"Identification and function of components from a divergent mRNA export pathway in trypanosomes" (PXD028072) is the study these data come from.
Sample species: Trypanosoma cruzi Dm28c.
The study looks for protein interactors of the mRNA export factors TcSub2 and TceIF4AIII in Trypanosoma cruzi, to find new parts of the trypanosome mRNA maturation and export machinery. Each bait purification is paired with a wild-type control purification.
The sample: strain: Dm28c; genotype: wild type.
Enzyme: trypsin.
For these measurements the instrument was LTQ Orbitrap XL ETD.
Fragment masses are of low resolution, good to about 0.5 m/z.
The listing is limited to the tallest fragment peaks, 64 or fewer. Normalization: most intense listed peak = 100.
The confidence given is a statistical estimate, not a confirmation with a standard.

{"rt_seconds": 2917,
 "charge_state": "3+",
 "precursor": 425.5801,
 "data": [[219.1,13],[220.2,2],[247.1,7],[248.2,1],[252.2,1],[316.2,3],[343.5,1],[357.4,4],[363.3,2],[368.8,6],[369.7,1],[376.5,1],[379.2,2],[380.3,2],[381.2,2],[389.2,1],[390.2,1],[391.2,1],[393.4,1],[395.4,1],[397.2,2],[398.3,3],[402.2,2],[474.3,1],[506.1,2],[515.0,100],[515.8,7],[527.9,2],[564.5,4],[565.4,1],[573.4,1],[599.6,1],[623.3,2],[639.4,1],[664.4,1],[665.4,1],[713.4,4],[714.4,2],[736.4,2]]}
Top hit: FVWEPTLVKR - 95%
Precursor mass error: +0.1 ppm; Protein: T-complex protein 1 subunit eta (TCDM_00106, V5C2S4); Protein positions: 492-501
Peak labels: a2 at 219.1; b2 at 247.1; y6^2 at 357.4; y8^2 at 515.0; y9^2 at 564.5; y6 at 713.4; y6 isotope at 714.4